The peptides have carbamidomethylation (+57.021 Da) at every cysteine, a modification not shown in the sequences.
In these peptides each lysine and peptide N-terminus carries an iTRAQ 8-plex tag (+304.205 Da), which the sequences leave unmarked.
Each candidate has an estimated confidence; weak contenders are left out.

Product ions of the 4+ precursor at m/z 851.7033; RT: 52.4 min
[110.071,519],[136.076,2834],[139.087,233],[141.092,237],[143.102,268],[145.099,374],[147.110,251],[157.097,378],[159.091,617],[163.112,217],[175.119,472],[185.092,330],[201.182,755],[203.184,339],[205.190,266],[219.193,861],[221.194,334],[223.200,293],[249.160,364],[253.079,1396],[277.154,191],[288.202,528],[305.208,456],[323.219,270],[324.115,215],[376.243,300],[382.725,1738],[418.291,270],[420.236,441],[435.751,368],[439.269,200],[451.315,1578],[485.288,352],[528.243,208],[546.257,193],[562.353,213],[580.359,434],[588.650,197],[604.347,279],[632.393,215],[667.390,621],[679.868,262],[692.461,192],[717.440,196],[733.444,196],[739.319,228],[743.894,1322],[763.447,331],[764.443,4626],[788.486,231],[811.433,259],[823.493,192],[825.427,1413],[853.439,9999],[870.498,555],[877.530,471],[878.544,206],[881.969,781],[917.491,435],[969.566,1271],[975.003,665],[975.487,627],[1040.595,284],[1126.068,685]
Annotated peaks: 451.315 is y1; 580.359 is y2; 667.390 is y3; 764.443 is y4; 382.725 is y4^2; 877.530 is y5; 439.269 is y5^2; 1040.595 is y6; 420.236 is b1; 632.393 is b3; 733.444 is b4; 870.498 is b5; 435.751 is b5^2; 969.566 is b6; 485.288 is b6^2; 679.868 is b9^2; 743.894 is b10^2; 825.427 is b11^2; 881.969 is b12^2; 917.491 is b13^2; 975.003 is b14^2; 1126.068 is b18^2; 562.353 is y2-H2O; 157.097 is internal PS-CO; 185.092 is internal PS; 249.160 is internal YL-CO; 277.154 is internal YL; 110.071 is immonium H; 136.076 is immonium Y
Proposed peptide: DVLTHVPEYQYLADSTGGLYIPSEK 0.99
Molecular formula: C141[13C]14H239N35[15N]2O48
Monoisotopic mass: 3402.7809 Da
Error: +0.9 ppm
Share of listed intensity explained: 52%
Cleavages seen: 18 of 24
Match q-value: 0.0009
From protein: Fibronectin type-III domain-containing protein (C7M84_005575, A0A3R7SUM1)
Residues: 499-523
Protein's organism: Penaeus vannamei

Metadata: The sample material stems from Penaeus vannamei. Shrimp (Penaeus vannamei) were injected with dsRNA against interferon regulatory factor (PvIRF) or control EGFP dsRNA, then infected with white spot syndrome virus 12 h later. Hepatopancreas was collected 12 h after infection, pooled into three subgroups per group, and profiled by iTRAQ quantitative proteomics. Recorded for this sample: material: hepatopancreas; treatment: white spot syndrome virus infection; time: 12 h post infection. The protein sample was treated with trypsin for digestion. Run on Q Exactive HF.